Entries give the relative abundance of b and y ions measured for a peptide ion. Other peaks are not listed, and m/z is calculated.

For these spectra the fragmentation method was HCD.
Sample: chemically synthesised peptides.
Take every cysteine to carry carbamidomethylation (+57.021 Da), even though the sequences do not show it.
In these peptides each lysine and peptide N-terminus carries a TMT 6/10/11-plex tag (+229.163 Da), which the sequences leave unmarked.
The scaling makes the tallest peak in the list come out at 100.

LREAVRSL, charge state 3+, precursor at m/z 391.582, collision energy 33
132.1019  36 <y1>
219.1339  26 <y2>
250.1813  3 <b2(2+)>
314.7026  53 <b3(2+)>
350.2212  36 <b4(2+)>
375.2350  31 <y3>
399.7554  48 <b5(2+)>
474.3035  62 <y4>
545.3406  100 <y5>
628.3979  5 <b3>
674.3832  34 <y6>
798.5035  5 <b5>

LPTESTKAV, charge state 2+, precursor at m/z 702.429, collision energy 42
343.2543  100 <b1>
440.3070  5 <b2>
541.3547  3 <b3>
546.3813  20 <y3>
608.3711  11 <b7(2+)>
643.8896  5 <b8(2+)>
647.4290  11 <y4>
670.3973  10 <b4>
734.4610  25 <y5>
757.4293  6 <b5>
858.4770  4 <b6>
863.5035  13 <y6>
964.5513  13 <y7>
1061.6040  80 <y8>

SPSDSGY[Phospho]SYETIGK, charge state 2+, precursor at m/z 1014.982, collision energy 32
317.2022  100 <b1>
376.2757  27 <y1>
414.2550  3 <b2>
433.2972  85 <y2>
501.2870  9 <b3>
546.3813  22 <y3>
616.3140  91 <b4>
647.4290  34 <y4>
703.3460  11 <b5>
760.3675  6 <b6>
776.4716  14 <y5>
856.8845  14 <y13(2+)>
939.5349  8 <y6>
1003.3971  6 <b7>
1026.5669  12 <y7>
1090.4292  3 <b8>
1253.4924  3 <b9>
1269.5966  2 <y8>
1326.6180  5 <y9>
1382.5350  6 <b10>
1413.6500  25 <y10>
1483.5828  2 <b11>
1528.6770  2 <y11>
1596.6669  3 <b12>
1653.6882  2 <b13>
1712.7617  12 <y13>

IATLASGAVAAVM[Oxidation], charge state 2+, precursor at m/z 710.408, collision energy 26
166.0532  98 <y1>
265.1216  100 <y2>
336.1588  48 <y3>
407.1959  36 <y4>
699.4603  21 <b5>
786.4922  10 <b6>
843.5137  7 <b7>
914.5508  55 <b8>
1013.6193  48 <b9>
1084.6564  43 <b10>
1155.6935  48 <b11>
1254.7620  7 <b12>

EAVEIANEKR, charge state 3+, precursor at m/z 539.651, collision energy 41
175.1190  37 <y1>
266.6920  34 <y2(2+)>
331.2133  16 <y3(2+)>
359.2128  24 <b1>
388.2348  3 <y4(2+)>
423.7534  5 <y5(2+)>
430.2499  38 <b2>
480.2954  28 <y6(2+)>
529.3184  45 <b3>
532.3768  8 <y2>
544.8167  6 <y7(2+)>
594.3509  8 <y8(2+)>
629.8694  23 <y9(2+)>
658.3609  100 <b4>
661.4194  2 <y3>
721.9164  21 <b9(2+)>
771.4450  22 <b5>
775.4623  6 <y4>
842.4821  11 <b6>
846.4995  13 <y5>
956.5250  6 <b7>
959.5836  7 <y6>
1085.5676  9 <b8>
1088.6261  10 <y7>
1187.6946  3 <y8>
1258.7317  4 <y9>